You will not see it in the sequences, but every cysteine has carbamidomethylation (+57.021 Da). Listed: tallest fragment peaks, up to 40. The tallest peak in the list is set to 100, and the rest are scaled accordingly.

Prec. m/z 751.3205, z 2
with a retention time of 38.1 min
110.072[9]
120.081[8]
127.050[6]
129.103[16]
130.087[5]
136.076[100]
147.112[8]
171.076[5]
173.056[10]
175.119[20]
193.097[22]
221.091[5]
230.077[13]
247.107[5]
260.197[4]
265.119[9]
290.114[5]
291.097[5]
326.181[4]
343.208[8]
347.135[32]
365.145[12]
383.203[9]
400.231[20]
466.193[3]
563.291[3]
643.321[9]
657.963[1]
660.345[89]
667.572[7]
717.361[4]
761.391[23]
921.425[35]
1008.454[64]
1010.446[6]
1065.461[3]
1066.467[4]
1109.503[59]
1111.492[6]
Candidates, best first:
1. GDGYTSCTPYGPAR - 0.99
PTMs: only the fixed ones
Molecular formula: C63H92N18O23S
Calculated monoisotopic mass: 1500.6303 Da
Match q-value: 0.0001
Residues the ladder does not order: G1-D2, P12-A13
Explained peaks:
110.072[9] unassigned
120.081[8] unassigned
127.050[6] unassigned
129.103[16] unassigned
130.087[5] unassigned
136.076[100] immonium Y
147.112[8] unassigned
171.076[5] unassigned
173.056[10] b2
175.119[20] y1
193.097[22] internal-GY-28
221.091[5] internal-GY
230.077[13] b3
247.107[5] internal-YT-18
260.197[4] unassigned
265.119[9] internal-YT
290.114[5] unassigned
291.097[5] unassigned
326.181[4] y3-17
343.208[8] y3
347.135[32] unassigned
365.145[12] unassigned
383.203[9] y4-17
400.231[20] y4
466.193[3] unassigned
563.291[3] y5
643.321[9] y6-17
657.963[1] unassigned
660.345[89] y6
667.572[7] unassigned
717.361[4] unassigned
761.391[23] y7
921.425[35] y8
1008.454[64] y9
1010.446[6] unassigned
1065.461[3] unassigned
1066.467[4] unassigned
1109.503[59] y10
1111.492[6] unassigned

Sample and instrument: The sample derives from Arabidopsis thaliana. Protease used: trypsin. Tandem mass spectra were obtained on Q Exactive.